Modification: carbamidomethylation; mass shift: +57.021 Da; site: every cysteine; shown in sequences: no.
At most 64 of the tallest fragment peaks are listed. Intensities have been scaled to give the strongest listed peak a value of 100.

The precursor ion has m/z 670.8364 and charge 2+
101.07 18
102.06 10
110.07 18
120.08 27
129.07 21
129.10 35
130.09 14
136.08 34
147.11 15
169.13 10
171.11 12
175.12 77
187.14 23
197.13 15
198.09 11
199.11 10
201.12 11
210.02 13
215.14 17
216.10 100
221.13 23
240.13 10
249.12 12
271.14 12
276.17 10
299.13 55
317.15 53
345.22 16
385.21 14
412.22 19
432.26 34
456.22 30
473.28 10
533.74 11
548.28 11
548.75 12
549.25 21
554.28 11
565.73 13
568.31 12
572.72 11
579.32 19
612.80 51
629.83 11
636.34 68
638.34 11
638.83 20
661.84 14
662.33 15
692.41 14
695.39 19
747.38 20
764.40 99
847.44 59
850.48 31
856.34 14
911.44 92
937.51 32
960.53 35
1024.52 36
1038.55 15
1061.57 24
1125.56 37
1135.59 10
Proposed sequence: TNTLM(+15.99)QGFSGIR
Estimated confidence: 99%
Alternatives: none found
Modifications: oxidation on M5
Elemental formula: C56H93N17O19S
Calculated mass: 1339.6554 Da
Share of listed intensity explained: 63%
Cleavages seen: 9 of 11
Residues whose order the peaks leave open: T1-N2, G10-I11
Peak annotations: 101.07: Imm-Q; 120.08: Imm-F; 171.11: int(GI); 175.12: y1; 187.14: int(TL-CO); 197.13: int(TL-H2O); 198.09: b2-H2O; 215.14: int(TL); 216.10: b2; 299.13: b3-H2O; 317.15: b3; 345.22: y3; 412.22: b4-H2O; 432.26: y4; 456.22: y8²⁺; 554.28: y10-H2O²⁺; 579.32: y5; 636.34: y6; 638.83: parent-CH4SO²⁺; 747.38: y7-NH3; 764.40: y7; 847.44: y8-CH4SO; 911.44: y8; 960.53: y9-CH4SO; 1024.52: y9; 1061.57: y10-CH4SO; 1125.56: y10

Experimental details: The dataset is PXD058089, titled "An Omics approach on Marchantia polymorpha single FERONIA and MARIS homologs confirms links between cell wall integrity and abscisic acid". Material from Marchantia polymorpha was analysed. The protein sample was treated with trypsin for digestion. Note that the data were acquired on Q Exactive Plus with HCD fragmentation.